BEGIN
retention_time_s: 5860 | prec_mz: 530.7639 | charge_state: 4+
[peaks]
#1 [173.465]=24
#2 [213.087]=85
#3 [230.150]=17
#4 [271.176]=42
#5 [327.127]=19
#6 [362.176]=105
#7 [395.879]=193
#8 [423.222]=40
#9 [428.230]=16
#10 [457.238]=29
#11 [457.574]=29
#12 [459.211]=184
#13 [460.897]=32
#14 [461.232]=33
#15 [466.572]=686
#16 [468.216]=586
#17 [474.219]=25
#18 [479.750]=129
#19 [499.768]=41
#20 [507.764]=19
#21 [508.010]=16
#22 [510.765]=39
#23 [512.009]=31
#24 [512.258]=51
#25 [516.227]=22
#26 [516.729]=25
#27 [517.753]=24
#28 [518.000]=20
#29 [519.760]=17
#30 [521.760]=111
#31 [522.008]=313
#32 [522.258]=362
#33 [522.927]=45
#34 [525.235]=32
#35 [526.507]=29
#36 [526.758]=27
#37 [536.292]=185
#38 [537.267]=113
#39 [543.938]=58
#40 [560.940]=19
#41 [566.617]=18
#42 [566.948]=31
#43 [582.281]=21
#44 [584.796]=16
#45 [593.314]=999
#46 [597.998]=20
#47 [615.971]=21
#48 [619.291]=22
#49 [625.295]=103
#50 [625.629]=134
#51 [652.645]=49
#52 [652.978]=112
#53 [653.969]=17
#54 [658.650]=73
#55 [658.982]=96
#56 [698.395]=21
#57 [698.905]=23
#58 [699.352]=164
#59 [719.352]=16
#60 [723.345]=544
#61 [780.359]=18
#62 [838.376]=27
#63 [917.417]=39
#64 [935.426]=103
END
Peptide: TKEN[Deamidated]RQSIINPDWNFEK
Confidence: 0.95
Modified residues: deamidation on N4
Formula: C93H142N26O31
Precursor mass error: -3.3 ppm
Backbone bonds with an ion: 10 of 16
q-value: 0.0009
From protein: Vesicle-fusing ATPase (Nsf, P46460)
Residues: 201-217
Organism: Mus musculus
Measured neutral mass: 2119.026 Da
Ions assigned: y3 at 423.222, y4 at 537.267, y5 at 723.345, y5^2 at 362.176, y6 at 838.376, y7 at 935.426, y7^2 at 468.216, y8^2 at 525.235, b2 at 230.150, b4 at 474.219, b8^2 at 479.750, b9^2 at 536.292, b10^2 at 593.314, b10^3 at 395.879, b11^3 at 428.230, b12^2 at 699.352, b12^3 at 466.572, b14^3 at 566.617, b16^3 at 658.650, y7-H2O at 917.417, y7-H2O^2 at 459.211, y8-NH3^2 at 516.729, b10-NH3^2 at 584.796, prec-NH3^4 at 526.507, internal-PD at 213.087, internal-NPD at 327.127, prec-NH3^4 isotope at 526.758, b14^3 isotope at 566.948, b16^3 isotope at 658.982

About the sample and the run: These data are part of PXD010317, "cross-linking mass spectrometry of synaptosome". This one is from Mus musculus. Conditions of this sample: run type: fraction series; strain: C57BL/6; material: hippocampus; extract: synaptosome fraction; treatment: DSSO cross-linking; fraction: SCX fraction 18. Proteins were cut into peptides with trypsin. Spectra were acquired by CID fragmentation; the instrument was LTQ Orbitrap Elite.